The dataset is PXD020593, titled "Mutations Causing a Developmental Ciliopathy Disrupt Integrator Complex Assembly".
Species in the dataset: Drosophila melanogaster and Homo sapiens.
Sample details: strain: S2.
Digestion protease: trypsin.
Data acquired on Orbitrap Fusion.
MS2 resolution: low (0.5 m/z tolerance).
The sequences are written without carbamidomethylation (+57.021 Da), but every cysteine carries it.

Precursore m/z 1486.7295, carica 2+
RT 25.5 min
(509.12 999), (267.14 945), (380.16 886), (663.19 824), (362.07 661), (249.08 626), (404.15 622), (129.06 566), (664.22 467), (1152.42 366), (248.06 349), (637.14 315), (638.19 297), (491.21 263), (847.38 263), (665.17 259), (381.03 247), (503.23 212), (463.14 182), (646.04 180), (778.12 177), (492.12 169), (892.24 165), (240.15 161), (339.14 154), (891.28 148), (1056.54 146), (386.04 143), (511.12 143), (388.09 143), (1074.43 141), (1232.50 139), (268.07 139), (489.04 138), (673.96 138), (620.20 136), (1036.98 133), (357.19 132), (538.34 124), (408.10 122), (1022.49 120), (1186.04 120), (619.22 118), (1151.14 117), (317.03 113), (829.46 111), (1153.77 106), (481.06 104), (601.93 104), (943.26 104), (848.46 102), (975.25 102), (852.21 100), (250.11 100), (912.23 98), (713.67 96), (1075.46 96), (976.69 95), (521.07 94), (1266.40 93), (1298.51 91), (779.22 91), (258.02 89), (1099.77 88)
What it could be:
#1 EHLEKPIQVSNVFGQDEMIDCVGVTK, 0.99
Modifications: only the fixed ones | Calculated mass: 2971.4419 Da | Mass error: +0.8 ppm | Intensity explained: 65% | Bonds covered: 13 of 25 | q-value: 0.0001 | Observed mass: 2971.444 Da | Order not fixed by the main ion series: E1-H2, P6-I7, Q8-V9, S10-Q15, D16-E17, I19-D20, G23-V24, T25-K26
Annotation:
(509.12 999) = b4, (267.14 945) = b2, (380.16 886) = b3, (663.19 824) = y6, (362.07 661) = b3-H2O, (249.08 626) = b2-H2O, (404.15 622) = y4, (129.06 566) = y1-H2O, (664.22 467) = y6 isotope, (1152.42 366) = none, (248.06 349) = y2, (637.14 315) = b5, (638.19 297) = none, (491.21 263) = b4-H2O, (847.38 263) = b7, (665.17 259) = none, (381.03 247) = b3 isotope, (503.23 212) = y5, (463.14 182) = none, (646.04 180) = none, (778.12 177) = none, (492.12 169) = none, (892.24 165) = none, (240.15 161) = none, (339.14 154) = none, (891.28 148) = y8, (1056.54 146) = b9-H2O, (386.04 143) = none, (511.12 143) = none, (388.09 143) = none, (1074.43 141) = b9, (1232.50 139) = y22++, (268.07 139) = none, (489.04 138) = none, (673.96 138) = none, (620.20 136) = b5-NH3, (1036.98 133) = none, (357.19 132) = none, (538.34 124) = none, (408.10 122) = none, (1022.49 120) = y9, (1186.04 120) = none, (619.22 118) = b5-H2O, (1151.14 117) = none, (317.03 113) = none, (829.46 111) = b7-H2O, (1153.77 106) = none, (481.06 104) = a4, (601.93 104) = none, (943.26 104) = none, (848.46 102) = b7 isotope, (975.25 102) = none, (852.21 100) = none, (250.11 100) = none, (912.23 98) = none, (713.67 96) = none, (1075.46 96) = b9 isotope, (976.69 95) = none, (521.07 94) = none, (1266.40 93) = y11, (1298.51 91) = none, (779.22 91) = none, (258.02 89) = none, (1099.77 88) = none